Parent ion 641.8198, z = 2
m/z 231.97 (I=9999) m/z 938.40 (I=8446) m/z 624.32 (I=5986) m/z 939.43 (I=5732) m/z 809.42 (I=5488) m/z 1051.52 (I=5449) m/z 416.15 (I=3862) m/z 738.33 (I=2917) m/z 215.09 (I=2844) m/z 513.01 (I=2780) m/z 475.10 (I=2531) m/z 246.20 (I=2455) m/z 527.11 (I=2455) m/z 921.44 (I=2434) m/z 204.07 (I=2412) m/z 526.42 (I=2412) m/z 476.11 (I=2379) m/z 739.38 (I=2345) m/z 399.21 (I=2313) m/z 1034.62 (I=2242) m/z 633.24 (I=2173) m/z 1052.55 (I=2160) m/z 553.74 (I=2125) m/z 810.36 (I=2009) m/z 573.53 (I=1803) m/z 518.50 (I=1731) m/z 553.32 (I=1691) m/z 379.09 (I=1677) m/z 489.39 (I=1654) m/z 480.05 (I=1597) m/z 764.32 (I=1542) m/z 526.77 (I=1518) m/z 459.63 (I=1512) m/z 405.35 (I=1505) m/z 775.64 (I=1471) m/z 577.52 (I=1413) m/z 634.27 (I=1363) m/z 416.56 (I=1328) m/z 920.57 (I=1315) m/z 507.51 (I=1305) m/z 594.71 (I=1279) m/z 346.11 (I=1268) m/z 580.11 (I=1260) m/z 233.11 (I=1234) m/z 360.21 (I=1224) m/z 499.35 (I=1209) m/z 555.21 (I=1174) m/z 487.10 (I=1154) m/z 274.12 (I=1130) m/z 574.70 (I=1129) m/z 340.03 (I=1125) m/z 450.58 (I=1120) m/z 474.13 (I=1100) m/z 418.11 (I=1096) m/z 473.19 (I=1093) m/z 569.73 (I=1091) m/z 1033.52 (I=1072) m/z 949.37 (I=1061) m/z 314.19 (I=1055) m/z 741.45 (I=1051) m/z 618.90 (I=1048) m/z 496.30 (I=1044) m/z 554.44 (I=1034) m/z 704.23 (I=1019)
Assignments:
  246.20 y2
  416.15 y4
  553.32 y5
  624.32 y6
  738.33 y7
  809.42 y8
  405.35 y8++
  938.40 y9
  1051.52 y10
  526.42 y10++
  231.97 b2
  474.13 b4
  399.21 y4-NH3
  921.44 y9-NH3
  1033.52 y10-H2O
  527.11 b5-H2O
  204.07 a2
  810.36 y8 13C
  939.43 y9 13C
  1052.55 y10 13C
Potential peptides: {"AC[Carbamidomethyl]IEANAHGLAR": "99%"}
Modified residues: carbamidomethylation on C2; Molecular formula: C52H87N19O17S; Intensity explained: 52%; Bonds covered: 8 of 11; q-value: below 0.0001; Protein: Probable fructose-bisphosphate aldolase class 1 (Tery_1687, Q114W6); Residues: 153-164; Organism: Trichodesmium erythraeum; Neutral mass: 1281.625 Da; Order not fixed by the main ion series: A1-C2, G9-L10, A11-R12

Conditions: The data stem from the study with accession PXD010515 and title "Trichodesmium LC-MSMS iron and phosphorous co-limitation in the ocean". The sample material stems from Trichodesmium erythraeum IMS101. Recorded for this sample: strain: IMS101. The proteins had been digested by trypsin. Spectrometer: Orbitrap Fusion. Expect fragment mass errors of up to 0.5 m/z.